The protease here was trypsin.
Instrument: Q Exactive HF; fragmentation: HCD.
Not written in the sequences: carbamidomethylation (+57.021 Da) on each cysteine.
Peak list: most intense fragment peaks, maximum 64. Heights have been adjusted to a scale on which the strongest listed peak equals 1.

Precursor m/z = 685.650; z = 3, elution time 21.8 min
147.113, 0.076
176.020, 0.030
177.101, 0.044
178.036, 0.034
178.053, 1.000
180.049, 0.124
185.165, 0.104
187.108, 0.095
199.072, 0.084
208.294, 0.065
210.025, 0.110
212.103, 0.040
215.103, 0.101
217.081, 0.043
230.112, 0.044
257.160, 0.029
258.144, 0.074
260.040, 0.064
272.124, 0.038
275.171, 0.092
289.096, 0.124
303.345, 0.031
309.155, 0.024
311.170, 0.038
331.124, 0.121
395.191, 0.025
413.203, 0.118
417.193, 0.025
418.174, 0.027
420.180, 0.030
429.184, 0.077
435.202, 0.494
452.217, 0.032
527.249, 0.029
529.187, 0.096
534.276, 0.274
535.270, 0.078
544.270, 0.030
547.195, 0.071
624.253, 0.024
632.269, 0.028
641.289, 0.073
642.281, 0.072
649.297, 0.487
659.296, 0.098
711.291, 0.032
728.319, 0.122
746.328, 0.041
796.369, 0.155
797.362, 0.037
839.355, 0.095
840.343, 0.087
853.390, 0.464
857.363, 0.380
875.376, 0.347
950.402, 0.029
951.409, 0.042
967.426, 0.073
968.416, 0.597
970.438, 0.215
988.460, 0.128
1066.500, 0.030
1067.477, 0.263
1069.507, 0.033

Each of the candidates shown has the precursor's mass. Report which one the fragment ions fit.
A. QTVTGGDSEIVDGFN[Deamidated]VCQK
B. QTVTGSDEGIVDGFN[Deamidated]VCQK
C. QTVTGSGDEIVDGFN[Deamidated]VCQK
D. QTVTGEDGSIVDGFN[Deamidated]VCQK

Best fit: A

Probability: 99%
Labelled peaks:
147.113 → y1
275.171 → y2
435.202 → y3
534.276 → y4
649.297 → y5
796.369 → y6
853.390 → y7
968.416 → y8
1067.477 → y9
230.112 → b2
544.270 → b6
659.296 → b7
746.328 → b8
875.376 → b9
988.460 → b10
257.160 → y2-H2O
258.144 → y2-NH3
417.193 → y3-H2O
418.174 → y3-NH3
632.269 → y5-NH3
950.402 → y8-H2O
212.103 → b2-H2O
311.170 → b3-H2O
413.203 → b4-NH3
527.249 → b6-NH3
641.289 → b7-H2O
642.281 → b7-NH3
728.319 → b8-H2O
857.363 → b9-H2O
970.438 → b10-H2O
1069.507 → b11-H2O
187.108 → internal-VD-CO
199.072 → internal-SE-H2O
215.103 → internal-VD
217.081 → internal-SE
272.124 → internal-VDG
289.096 → internal-CQ
331.124 → internal-TGGD